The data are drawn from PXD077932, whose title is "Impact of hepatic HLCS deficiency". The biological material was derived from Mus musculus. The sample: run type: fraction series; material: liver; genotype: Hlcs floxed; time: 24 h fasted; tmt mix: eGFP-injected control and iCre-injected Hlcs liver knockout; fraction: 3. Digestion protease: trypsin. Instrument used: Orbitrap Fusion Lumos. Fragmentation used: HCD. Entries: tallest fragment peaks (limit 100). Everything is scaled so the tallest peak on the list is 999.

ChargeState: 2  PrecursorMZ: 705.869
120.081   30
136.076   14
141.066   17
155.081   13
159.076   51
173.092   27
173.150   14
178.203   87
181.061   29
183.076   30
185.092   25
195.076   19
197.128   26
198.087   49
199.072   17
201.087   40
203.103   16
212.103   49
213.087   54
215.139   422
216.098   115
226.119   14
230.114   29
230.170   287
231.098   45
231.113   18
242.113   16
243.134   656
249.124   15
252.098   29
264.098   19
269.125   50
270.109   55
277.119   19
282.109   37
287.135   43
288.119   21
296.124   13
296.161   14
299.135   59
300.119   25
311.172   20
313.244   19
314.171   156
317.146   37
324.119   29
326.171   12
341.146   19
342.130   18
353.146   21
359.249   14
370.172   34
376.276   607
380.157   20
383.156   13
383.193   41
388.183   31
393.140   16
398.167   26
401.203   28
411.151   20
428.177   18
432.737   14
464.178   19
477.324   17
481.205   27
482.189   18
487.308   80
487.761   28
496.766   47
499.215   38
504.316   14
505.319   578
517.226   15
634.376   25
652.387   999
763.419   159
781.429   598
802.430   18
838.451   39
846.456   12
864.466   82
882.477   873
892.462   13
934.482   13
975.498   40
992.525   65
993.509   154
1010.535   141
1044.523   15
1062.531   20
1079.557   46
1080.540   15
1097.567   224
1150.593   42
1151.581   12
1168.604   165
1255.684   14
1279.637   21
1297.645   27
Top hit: IEASQTEFEK[TMT6plex], 0.99
PTMs: a TMT 6/10/11-plex tag on K10; Formula: C59[13C]4H100N13[15N]O22; Theoretical neutral mass: 1409.7241 Da; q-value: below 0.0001; Species: Mus musculus; Observed mass: 1409.723 Da
Identified fragments: 652.387: y3 | 882.477: y5 | 243.134: b2 | 376.276: y1 | 781.429: y4 | 505.319: y2 | 215.139: a2 | 230.170: whole tag | 1097.567: y7 | 1168.604: y8 | 763.419: y4-H2O | 314.171: b3 | 993.509: y6-NH3 | 1010.535: y6 | 216.098: int SQ | 864.466: y5-H2O | 487.308: y2-H2O | 992.525: y6-H2O | 299.135: int SQT-H2O | 270.109: int EAS-H2O | 213.087: int TE-H2O | 159.076: int AS | 269.125: int ASQ-H2O | 212.103: int QT-H2O | 198.087: int SQ-H2O | 496.766: y6-H2O++ | 1079.557: y7-H2O | 231.098: int TE | 287.135: int ASQ | 1150.593: y8-H2O | 383.193: b4-H2O | 201.087: int EA | 317.146: int SQT | 388.183: int ASQT | 120.081: immonium F | 183.076: int EA-H2O | 230.114: int QT | 401.203: b4 | 1297.645: y9 | 173.092: int EA-CO | 634.376: y3-H2O | 1279.637: y9-H2O | 288.119: int EAS | 277.119: int EF | 141.066: int AS-H2O | 203.103: int TE-CO | 1080.540: y7-NH3 | 249.124: int EF-CO | 359.249: y1-NH3 | 432.737: y5-H2O++ | 296.161: b3-H2O | 1151.581: y8-NH3